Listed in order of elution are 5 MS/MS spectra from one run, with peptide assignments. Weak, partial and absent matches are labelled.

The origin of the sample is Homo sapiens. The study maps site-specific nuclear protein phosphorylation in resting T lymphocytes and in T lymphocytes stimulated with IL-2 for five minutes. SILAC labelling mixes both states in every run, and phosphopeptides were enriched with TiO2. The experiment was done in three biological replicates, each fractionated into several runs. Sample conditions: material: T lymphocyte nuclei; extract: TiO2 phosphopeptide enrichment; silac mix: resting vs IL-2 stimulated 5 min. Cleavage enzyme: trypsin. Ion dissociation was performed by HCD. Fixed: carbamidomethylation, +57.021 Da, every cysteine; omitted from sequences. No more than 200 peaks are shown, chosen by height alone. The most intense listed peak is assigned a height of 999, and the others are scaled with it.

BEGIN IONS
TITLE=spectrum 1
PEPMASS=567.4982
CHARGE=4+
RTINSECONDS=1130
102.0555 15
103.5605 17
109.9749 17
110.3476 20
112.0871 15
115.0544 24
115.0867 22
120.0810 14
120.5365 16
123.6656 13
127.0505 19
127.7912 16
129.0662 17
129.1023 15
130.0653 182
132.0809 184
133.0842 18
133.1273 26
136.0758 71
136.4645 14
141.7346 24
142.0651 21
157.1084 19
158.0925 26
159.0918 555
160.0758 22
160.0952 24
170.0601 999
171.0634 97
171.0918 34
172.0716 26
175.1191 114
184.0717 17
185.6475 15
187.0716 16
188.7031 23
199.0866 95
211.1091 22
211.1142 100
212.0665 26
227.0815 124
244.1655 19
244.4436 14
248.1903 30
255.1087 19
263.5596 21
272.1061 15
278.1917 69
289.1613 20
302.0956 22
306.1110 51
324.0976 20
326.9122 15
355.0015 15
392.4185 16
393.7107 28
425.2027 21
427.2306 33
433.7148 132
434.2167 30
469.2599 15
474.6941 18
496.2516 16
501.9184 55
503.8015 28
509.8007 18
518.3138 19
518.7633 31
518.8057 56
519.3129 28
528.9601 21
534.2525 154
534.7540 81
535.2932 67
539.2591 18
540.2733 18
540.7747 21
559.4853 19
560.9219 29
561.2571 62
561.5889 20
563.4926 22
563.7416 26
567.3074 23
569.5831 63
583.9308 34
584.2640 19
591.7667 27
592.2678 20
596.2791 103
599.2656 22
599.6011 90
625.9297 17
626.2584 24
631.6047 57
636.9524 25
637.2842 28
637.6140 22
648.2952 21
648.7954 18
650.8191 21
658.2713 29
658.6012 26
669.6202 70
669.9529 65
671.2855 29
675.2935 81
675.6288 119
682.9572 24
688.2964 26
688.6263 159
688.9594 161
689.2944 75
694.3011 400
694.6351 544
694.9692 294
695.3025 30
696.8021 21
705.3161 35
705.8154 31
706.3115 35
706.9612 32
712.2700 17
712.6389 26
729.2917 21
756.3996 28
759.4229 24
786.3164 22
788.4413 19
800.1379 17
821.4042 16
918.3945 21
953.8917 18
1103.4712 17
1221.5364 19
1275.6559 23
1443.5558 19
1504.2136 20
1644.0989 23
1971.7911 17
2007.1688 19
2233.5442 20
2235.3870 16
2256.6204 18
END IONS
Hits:
  WGN(deam)NNRDNNNSNNRGSYNR | about even
  WGNNN(deam)RDNNNSNNRGSYNR | less likely
  WGNN(deam)NRDNNNSNNRGSYNR | less likely
  WGNNNRDNNN(deam)SNNRGSYNR | less likely
The site of the modification is ambiguous.
Source protein: Heterogeneous nuclear ribonucleoprotein U-like protein 1 (HNRNPUL1, Q9BUJ2); Location: 672-690; Taxon: Homo sapiens; Observed mass: 2265.964 Da
Assignments (best match):
mz,ion
112.0871,imm(R-NH3)
136.0758,imm(Y)
157.1084,y1-H2O
158.0925,y1-NH3
159.0918,imm(W)
160.0952,imm(W) isotope
175.1191,y1
289.1613,y2
425.2027,y7-NH3 2+
433.7148,y7 2+
434.2167,y3-H2O
534.2525,y9 2+
534.7540,y9 2+ isotope
539.2591,y4
560.9219,y14 3+
596.2791,y5
636.9524,y16 3+
637.2842,y16 3+ isotope
637.6140,y16 3+ 2nd isotope
648.2952,y11 2+
648.7954,y11 2+ isotope
675.2935,y17 3+
675.6288,y17 3+ isotope
694.3011,y18 3+
694.6351,y18 3+ isotope
694.9692,y18 3+ 2nd isotope
695.3025,y18 3+ 3rd isotope
696.8021,y12-NH3 2+
705.3161,y12 2+
705.8154,y12 2+ isotope
706.3115,y12 2+ 2nd isotope

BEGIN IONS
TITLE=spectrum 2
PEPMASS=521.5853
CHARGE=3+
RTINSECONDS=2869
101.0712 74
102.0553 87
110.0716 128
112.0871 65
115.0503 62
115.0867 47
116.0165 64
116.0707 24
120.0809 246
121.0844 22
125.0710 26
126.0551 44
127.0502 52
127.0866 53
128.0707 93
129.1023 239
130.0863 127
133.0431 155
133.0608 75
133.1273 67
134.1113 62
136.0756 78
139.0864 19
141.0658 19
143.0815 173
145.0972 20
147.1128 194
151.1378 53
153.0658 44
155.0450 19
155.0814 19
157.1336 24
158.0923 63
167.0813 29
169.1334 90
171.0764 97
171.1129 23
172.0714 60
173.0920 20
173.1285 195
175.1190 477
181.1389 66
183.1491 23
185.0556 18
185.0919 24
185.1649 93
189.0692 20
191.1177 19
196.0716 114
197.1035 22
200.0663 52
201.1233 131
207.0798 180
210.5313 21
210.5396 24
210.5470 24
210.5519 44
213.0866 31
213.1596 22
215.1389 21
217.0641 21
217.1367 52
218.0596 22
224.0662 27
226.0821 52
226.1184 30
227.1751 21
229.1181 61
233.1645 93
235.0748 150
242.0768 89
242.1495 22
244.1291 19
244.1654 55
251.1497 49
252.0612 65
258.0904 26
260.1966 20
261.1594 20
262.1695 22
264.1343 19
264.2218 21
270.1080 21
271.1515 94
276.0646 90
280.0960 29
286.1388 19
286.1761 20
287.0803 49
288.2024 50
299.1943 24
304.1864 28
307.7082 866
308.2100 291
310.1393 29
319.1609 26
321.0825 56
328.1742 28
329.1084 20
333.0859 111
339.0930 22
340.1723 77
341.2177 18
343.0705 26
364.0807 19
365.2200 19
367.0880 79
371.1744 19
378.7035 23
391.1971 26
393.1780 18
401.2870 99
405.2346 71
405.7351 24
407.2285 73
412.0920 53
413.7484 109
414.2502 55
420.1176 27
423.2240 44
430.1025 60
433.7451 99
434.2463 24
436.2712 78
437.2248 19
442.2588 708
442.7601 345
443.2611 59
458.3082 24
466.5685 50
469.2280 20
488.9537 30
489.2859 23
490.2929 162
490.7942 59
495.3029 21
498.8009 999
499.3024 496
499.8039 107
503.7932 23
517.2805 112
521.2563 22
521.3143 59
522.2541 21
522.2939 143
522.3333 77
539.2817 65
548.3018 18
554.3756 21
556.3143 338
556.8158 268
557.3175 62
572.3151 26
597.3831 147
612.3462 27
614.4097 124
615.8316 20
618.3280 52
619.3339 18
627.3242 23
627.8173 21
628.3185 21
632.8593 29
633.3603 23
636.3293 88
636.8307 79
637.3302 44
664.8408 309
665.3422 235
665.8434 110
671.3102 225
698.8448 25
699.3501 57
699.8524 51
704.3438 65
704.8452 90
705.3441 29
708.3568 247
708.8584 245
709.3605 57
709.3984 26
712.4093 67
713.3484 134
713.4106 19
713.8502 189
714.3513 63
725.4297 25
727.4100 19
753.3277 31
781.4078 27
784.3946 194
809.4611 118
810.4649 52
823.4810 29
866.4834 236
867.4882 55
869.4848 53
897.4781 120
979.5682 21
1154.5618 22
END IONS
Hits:
  M(ox)SGCDLGPDGRLLR | almost certain
Error: -0.0 ppm; Source protein: HLA class I histocompatibility antigen, C alpha chain (HLA-C, P10321); Location: 122-135; Taxon: Homo sapiens; Observed mass: 1561.734 Da; Residues whose order the peaks leave open: G10-R11
Assignments:
mz,ion
112.0871,imm(R-NH3)
127.0866,int(GP-CO)
133.0431,imm(C(cam))
155.0814,int(GP)
158.0923,y1-NH3
171.0764,b2-CH4SO
171.1129,int(LG)
175.1190,y1
185.0919,int(PD-CO)
201.1233,int(DL-CO)
207.0798,a2
213.0866,int(PD)
217.0641,b2-H2O
218.0596,int(GC)
227.1751,int(LL)
229.1181,int(DL)
235.0748,b2
270.1080,int(GPD)
276.0646,int(CD)
286.1388,int(DLG)
288.2024,y2
299.1943,y5-NH3 2+
307.7082,y5 2+
308.2100,y5 2+ isotope
333.0859,int(GCD)
365.2200,y6 2+
401.2870,y3
405.2346,y7-NH3 2+
405.7351,y7-NH3 2+ isotope
413.7484,y7 2+
414.2502,y7 2+ isotope
420.1176,int(SGCD)
433.7451,y8-NH3 2+
434.2463,y8-NH3 2+ isotope
442.2588,y8 2+
442.7601,y8 2+ isotope
443.2611,y8 2+ 2nd isotope
490.2929,y9-NH3 2+
490.7942,y9-NH3 2+ isotope
498.8009,y9 2+
499.3024,y9 2+ isotope
499.8039,y9 2+ 2nd isotope
556.3143,y10 2+
556.8158,y10 2+ isotope
557.3175,y10 2+ 2nd isotope
597.3831,y5-NH3
614.4097,y5
627.3242,y11-H2O 2+
627.8173,y11-NH3 2+
628.3185,y11-NH3 2+ isotope
636.3293,y11 2+
636.8307,y11 2+ isotope
637.3302,y11 2+ 2nd isotope
664.8408,y12 2+
665.3422,y12 2+ isotope
665.8434,y12 2+ 2nd isotope
699.3501,y13-H2O 2+
699.8524,y13-H2O 2+ isotope
708.3568,y13 2+
708.8584,y13 2+ isotope
709.3605,y13 2+ 2nd isotope
712.4093,y6-NH3
713.4106,y6-NH3 isotope
809.4611,y7-NH3
810.4649,y7-NH3 isotope
866.4834,y8-NH3
867.4882,y8-NH3 isotope
979.5682,y9-NH3

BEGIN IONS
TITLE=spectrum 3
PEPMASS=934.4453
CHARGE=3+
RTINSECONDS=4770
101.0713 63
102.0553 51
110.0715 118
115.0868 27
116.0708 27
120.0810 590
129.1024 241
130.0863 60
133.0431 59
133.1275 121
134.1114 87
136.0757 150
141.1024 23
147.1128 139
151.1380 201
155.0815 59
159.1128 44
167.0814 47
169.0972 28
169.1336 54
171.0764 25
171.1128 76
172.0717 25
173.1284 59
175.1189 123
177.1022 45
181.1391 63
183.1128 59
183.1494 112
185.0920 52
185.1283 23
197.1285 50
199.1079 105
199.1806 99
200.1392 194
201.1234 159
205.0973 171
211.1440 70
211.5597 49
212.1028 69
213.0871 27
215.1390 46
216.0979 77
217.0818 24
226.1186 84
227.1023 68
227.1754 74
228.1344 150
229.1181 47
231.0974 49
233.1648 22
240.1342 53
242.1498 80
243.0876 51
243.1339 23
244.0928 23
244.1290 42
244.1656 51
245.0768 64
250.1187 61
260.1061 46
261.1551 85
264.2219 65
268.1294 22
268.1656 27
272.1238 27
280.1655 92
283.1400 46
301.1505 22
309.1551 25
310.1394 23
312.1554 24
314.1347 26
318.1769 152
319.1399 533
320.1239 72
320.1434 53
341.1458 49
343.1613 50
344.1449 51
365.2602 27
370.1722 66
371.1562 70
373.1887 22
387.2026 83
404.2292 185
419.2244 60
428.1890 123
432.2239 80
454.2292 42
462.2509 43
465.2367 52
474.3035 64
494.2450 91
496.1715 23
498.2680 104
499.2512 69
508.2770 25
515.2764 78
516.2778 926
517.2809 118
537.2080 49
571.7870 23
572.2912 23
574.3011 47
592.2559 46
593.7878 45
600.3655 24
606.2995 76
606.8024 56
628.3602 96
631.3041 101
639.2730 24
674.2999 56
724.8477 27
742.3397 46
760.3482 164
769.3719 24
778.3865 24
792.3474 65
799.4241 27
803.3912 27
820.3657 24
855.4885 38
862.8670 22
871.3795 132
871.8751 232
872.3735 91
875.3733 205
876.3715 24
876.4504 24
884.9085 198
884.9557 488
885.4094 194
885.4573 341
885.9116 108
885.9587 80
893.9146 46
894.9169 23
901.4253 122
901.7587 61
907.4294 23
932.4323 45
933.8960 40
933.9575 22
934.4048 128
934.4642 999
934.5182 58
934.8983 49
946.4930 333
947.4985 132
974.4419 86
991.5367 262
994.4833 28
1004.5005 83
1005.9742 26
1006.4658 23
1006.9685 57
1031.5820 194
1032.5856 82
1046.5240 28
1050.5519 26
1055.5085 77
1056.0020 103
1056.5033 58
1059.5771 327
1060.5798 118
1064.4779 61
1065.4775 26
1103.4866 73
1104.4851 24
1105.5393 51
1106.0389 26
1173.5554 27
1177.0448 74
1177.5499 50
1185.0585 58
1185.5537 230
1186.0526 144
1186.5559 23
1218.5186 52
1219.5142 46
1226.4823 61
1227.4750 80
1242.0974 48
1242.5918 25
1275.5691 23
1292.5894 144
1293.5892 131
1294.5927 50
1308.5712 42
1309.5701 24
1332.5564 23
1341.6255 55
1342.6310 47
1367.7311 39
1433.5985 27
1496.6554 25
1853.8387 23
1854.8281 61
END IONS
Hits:
  FGNICVVRLPPNTNDEVDEDPTGNK via the M+1 peak | highly likely
Source protein: Splicing factor 3B subunit 3 (SF3B3, Q15393); Location: 1050-1074; Taxon: Homo sapiens; Observed mass: 2800.314 Da (M+1 peak); Residues whose order the peaks leave open: F1-G2, P10-N12
Assignments:
mz,ion
102.0553,imm(E)
120.0810,imm(F)
129.1024,y1-H2O
130.0863,y1-NH3
133.0431,imm(C(cam))
147.1128,y1
177.1022,a2
205.0973,b2
244.1290,y2-NH3
261.1551,y2
301.1505,y3-NH3
309.1551,int(PPN)
314.1347,int(DPT)
318.1769,y3
319.1399,b3
320.1434,b3 isotope
344.1449,int(DEV)
370.1722,int(PTGN)
371.1562,int(DPTG)
373.1887,int(ICV)
404.2292,a4
419.2244,y4
432.2239,b4
465.2367,b8-NH3 2+
498.2680,y5-H2O
499.2512,y5-NH3
515.2764,int(CVVR)
516.2778,y5
517.2809,y5 isotope
592.2559,b5
631.3041,y6
639.2730,int(PPNTND)
674.2999,b6-NH3
742.3397,y7-H2O
760.3482,y7
862.8670,y16-NH3 2+
871.3795,y16 2+
871.8751,y16 2+ isotope
872.3735,y16 2+ 2nd isotope
875.3733,y8
876.3715,y8 isotope
946.4930,b8
947.4985,b8 isotope
974.4419,y9
1005.9742,y18 2+
1031.5820,a9
1032.5856,a9 isotope
1055.5085,y19 2+
1056.0020,y19 2+ isotope
1056.5033,y19 2+ 2nd isotope
1059.5771,b9
1060.5798,b9 isotope
1103.4866,y10
1104.4851,y10 isotope
1185.0585,y21 2+
1185.5537,y21 2+ isotope
1186.0526,y21 2+ 2nd isotope
1186.5559,y21 2+ 3rd isotope
1218.5186,y11
1219.5142,y11 isotope
1332.5564,y12
1367.7311,b12
1433.5985,y13
1854.8281,y17

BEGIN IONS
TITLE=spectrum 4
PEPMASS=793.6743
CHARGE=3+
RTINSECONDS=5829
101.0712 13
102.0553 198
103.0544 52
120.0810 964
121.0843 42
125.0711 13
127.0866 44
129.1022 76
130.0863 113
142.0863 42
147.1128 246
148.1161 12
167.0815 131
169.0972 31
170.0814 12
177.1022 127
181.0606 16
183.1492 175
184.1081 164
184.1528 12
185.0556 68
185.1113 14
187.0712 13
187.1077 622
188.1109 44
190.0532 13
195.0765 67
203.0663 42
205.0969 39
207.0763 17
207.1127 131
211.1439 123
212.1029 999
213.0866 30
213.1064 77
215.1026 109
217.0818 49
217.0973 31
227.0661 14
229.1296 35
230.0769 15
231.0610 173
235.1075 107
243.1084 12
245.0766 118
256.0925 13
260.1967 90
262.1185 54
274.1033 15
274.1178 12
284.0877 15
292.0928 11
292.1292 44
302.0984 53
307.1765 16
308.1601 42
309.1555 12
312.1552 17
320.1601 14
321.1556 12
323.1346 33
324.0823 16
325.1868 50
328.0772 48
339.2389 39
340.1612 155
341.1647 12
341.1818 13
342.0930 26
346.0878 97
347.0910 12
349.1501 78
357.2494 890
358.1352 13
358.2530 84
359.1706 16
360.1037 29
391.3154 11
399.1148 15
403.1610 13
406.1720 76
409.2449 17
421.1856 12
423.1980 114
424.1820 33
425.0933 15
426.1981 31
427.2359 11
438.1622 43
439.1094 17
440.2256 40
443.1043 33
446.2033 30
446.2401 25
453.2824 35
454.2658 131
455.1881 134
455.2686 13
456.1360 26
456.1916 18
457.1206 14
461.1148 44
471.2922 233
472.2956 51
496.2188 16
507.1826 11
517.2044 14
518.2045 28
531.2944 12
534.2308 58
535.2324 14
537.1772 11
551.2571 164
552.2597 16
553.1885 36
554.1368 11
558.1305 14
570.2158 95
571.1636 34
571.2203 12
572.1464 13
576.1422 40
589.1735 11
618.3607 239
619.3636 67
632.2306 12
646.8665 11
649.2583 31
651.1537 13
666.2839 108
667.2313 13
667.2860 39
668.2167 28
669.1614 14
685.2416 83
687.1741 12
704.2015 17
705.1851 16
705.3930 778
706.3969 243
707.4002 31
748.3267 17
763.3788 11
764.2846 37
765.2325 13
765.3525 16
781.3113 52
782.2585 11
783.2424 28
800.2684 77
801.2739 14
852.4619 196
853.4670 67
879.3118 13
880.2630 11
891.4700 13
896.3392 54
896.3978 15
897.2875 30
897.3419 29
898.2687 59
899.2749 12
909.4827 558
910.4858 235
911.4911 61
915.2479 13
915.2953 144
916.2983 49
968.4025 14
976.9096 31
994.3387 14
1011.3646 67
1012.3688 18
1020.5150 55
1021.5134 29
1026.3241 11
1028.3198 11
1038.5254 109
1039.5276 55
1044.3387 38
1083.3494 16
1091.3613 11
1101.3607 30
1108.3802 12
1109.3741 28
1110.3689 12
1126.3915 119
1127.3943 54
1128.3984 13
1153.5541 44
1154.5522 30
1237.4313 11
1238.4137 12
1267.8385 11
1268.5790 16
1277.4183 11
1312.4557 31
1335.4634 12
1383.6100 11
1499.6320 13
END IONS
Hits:
  DVPNPNQDDDDDEGFSFNPLK via the M+1 peak | highly likely
Source protein: Nuclear cap-binding protein subunit 1 (NCBP1, Q09161); Location: 523-543; Taxon: Homo sapiens; Observed mass: 2378.001 Da (M+1 peak); Residues whose order the peaks leave open: D1-V2, P5-Q7
Assignments:
mz,ion
101.0712,imm(Q)
102.0553,imm(E)
120.0810,imm(F)
121.0843,imm(F) isotope
129.1022,y1-H2O
130.0863,y1-NH3
147.1128,y1
148.1161,y1 isotope
177.1022,int(GF-CO)
183.1492,int(PL-CO)
184.1081,int(PN-CO)
184.1528,int(PL-CO) isotope
185.1113,int(PN-CO) isotope
187.0712,int(EG)
187.1077,a2
188.1109,a2 isotope
203.0663,int(DD-CO)
205.0969,int(GF)
207.1127,int(FS-CO)
211.1439,int(PL)
212.1029,int(PN)
213.1064,int(PN) isotope
215.1026,b2
217.0818,int(DE-CO)
217.0973,int(FS-H2O)
227.0661,int(DE-H2O)
231.0610,int(DD)
235.1075,int(FS)
243.1084,int(NQ)
245.0766,int(DE)
260.1967,y2
262.1185,int(FN)
274.1178,int(GFS-H2O)
284.0877,int(DEG-H2O)
292.1292,int(GFS)
302.0984,int(DEG)
309.1555,int(PNP)
312.1552,b3
325.1868,int(NPL)
339.2389,y3-H2O
340.1612,int(PNQ)
341.1647,int(PNQ) isotope
342.0930,int(DDE-H2O)
346.0878,int(DDD)
347.0910,int(DDD) isotope
349.1501,int(SFN)
357.2494,y3
358.1352,int(NQD)
358.2530,y3 isotope
359.1706,int(FNP)
360.1037,int(DDE)
423.1980,int(PNPN)
426.1981,b4
446.2033,int(SFNP)
446.2401,y8-H2O 2+
453.2824,y4-H2O
454.2658,y4-NH3
455.1881,int(PNQD)
455.2686,y4-NH3 isotope
456.1916,int(PNQD) isotope
461.1148,int(DDDD)
471.2922,y4
472.2956,y4 isotope
496.2188,int(FSFN)
551.2571,int(PNPNQ)
552.2597,int(PNPNQ) isotope
570.2158,int(PNQDD)
571.2203,int(PNQDD) isotope
618.3607,y5
619.3636,y5 isotope
666.2839,int(PNPNQD)
667.2860,int(PNPNQD) isotope
685.2416,int(PNQDDD)
705.3930,y6
706.3969,y6 isotope
707.4002,y6 2nd isotope
748.3267,b7-NH3
765.3525,b7
852.4619,y7
853.4670,y7 isotope
891.4700,y8-H2O
909.4827,y8
910.4858,y8 isotope
911.4911,y8 2nd isotope
968.4025,y17-NH3 2+
976.9096,y17 2+
1020.5150,y9-H2O
1021.5134,y9-H2O isotope
1038.5254,y9
1039.5276,y9 isotope
1153.5541,y10
1154.5522,y10 isotope
1268.5790,y11
1383.6100,y12

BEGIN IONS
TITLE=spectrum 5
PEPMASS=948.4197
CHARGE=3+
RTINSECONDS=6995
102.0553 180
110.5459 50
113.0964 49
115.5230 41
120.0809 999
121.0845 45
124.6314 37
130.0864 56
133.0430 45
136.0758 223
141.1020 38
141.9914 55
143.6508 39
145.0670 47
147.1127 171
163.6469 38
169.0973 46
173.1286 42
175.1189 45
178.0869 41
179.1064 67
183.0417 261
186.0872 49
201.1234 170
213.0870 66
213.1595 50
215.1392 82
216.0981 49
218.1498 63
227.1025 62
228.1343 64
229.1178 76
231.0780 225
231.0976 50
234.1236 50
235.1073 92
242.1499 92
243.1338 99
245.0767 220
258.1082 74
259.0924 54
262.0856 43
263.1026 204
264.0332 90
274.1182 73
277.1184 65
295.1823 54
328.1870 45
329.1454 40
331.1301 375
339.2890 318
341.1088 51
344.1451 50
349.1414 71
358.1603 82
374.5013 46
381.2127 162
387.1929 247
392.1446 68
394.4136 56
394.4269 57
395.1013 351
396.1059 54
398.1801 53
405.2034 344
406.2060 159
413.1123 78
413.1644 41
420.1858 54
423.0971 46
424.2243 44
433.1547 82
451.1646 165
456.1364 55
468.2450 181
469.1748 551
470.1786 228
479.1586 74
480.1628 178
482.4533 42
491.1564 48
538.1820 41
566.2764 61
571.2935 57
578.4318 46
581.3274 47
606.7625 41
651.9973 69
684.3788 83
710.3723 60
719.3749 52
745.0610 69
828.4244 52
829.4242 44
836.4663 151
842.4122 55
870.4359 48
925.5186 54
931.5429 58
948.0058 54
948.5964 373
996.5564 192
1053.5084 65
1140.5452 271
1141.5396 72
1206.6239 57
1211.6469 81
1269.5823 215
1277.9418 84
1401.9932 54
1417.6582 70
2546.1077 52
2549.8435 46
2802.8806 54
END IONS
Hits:
  FDENDVITCFANFESDEVELSYAK via the M+1 peak | highly likely
Source protein: Heterogeneous nuclear ribonucleoprotein U (HNRNPU, Q00839); Location: 400-423; Taxon: Homo sapiens; Observed mass: 2842.237 Da (M+1 peak); Residues whose order the peaks leave open: F1-D2, N4-F13, D16-V18
Assignments:
mz,ion
102.0553,imm(E)
120.0809,imm(F)
121.0845,imm(F) isotope
130.0864,y1-NH3
133.0430,imm(C(cam))
136.0758,imm(Y)
147.1127,y1
201.1234,y2-NH3
218.1498,y2
235.1073,a2
263.1026,b2
328.1870,int(DVI)
329.1454,int(NDV)
344.1451,int(DEV)
358.1603,int(EVE)
381.2127,y3
392.1446,b3
468.2450,y4
581.3274,y5
710.3723,y6
1053.5084,y9
1140.5452,y10
1141.5396,y10 isotope
1269.5823,y11